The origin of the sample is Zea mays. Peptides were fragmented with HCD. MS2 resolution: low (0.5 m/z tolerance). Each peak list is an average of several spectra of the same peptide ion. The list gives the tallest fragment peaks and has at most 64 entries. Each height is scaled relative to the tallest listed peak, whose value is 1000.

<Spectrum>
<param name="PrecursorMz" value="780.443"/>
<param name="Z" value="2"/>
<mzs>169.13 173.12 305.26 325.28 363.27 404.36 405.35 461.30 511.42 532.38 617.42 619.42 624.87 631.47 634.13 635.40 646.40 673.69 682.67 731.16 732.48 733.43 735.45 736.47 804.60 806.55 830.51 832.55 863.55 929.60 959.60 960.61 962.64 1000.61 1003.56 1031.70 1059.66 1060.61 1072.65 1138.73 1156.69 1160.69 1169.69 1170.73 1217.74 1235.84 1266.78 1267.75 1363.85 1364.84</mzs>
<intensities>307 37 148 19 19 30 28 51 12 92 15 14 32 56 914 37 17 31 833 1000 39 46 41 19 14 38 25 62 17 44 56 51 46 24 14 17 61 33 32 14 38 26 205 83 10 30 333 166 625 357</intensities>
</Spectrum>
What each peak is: 305.26 -> y3 | 404.36 -> y4 | 461.30 -> y5 | 532.38 -> y6 | 631.47 -> y7 | 959.60 -> y10 | 1072.65 -> y11 | 1169.69 -> y12 | 1266.78 -> y13 | 634.13 -> y13 2+ | 1363.85 -> y14 | 682.67 -> y14 2+ | 731.16 -> y15 2+ | 830.51 -> b8 | 929.60 -> b9 | 1156.69 -> b12 | 624.87 -> y13-H2O 2+ | 1138.73 -> b12-H2O | 169.13 -> a2 | 1000.61 -> a10 | 1170.73 -> y12 isotope | 1267.75 -> y13 isotope | 1364.84 -> y14 isotope
Top candidate: VPPPPLNDVVAGVTGK
Est. probability: 0.99
Elemental formula: C71H118N18O21
Calculated monoisotopic mass: 1558.8719 Da
Intensity explained: 87%